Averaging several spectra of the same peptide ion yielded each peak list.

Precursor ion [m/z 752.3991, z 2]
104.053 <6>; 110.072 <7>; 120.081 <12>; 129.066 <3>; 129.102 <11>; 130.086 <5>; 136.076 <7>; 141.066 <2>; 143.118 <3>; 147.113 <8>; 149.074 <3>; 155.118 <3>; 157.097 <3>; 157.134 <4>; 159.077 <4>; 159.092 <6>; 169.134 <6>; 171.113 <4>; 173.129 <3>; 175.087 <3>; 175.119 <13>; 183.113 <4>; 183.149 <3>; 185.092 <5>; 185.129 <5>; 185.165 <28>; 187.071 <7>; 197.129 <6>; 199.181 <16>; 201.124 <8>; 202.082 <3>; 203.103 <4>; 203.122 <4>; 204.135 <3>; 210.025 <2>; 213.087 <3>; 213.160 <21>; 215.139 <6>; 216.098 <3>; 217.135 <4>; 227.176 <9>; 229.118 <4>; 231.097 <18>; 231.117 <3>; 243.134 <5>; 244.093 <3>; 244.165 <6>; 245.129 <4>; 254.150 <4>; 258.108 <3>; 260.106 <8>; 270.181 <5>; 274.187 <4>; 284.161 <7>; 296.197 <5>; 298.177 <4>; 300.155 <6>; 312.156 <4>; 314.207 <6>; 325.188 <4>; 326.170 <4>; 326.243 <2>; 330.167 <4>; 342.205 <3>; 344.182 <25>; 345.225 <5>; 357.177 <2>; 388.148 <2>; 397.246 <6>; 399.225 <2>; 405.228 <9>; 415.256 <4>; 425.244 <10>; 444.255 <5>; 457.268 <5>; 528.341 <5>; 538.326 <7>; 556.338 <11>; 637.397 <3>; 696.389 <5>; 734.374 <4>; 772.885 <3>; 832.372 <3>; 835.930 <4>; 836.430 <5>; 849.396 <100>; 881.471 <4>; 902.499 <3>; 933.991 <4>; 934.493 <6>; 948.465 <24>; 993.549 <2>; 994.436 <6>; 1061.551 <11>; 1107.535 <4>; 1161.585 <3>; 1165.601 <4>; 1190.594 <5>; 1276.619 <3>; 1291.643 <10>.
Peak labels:
m/z 175.119: y1
m/z 274.187: y2
m/z 405.228: y3
m/z 849.396: y7
m/z 948.465: y8
m/z 1061.551: y9
m/z 1190.594: y10
m/z 1291.643: y11
m/z 213.160: b2
m/z 314.207: b3
m/z 556.338: b5
m/z 832.372: y7-NH3
m/z 296.197: b3-H2O
m/z 425.244: b4-H2O
m/z 538.326: b5-H2O
m/z 637.397: b6-H2O
m/z 185.165: a2
m/z 528.341: a5
m/z 169.134: internal VP-CO
m/z 173.129: internal VT-CO
m/z 183.113: internal VT-H2O
m/z 197.129: internal VP
m/z 201.124: internal VT
m/z 203.103: internal TE-CO
m/z 203.122: internal MV-CO
m/z 213.087: internal TE-H2O
m/z 215.139: internal EL-CO
m/z 231.097: internal TE
m/z 231.117: internal MV
m/z 243.134: internal EL
m/z 298.177: internal VPT
m/z 312.156: internal VTE-H2O
m/z 326.170: internal TEL-H2O
m/z 330.167: internal VTE
m/z 342.205: internal ELV
m/z 344.182: internal TEL
m/z 104.053: imm. M
Proposed peptide: LVTELVPTMDMVR
Conf.: 99%
Theoretical neutral mass: 1502.7837 Da | Explained intensity: 57% | Bond coverage: 8 of 12 | Protein match: Glutamate-1-semialdehyde 2,1-aminomutase (hemL, P23893) | Position in protein: 98-110 | Species: Escherichia coli | Residues the ladder does not order: L1-V2, P7-D10

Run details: Material from Escherichia coli was analysed. Fragmentation method: HCD.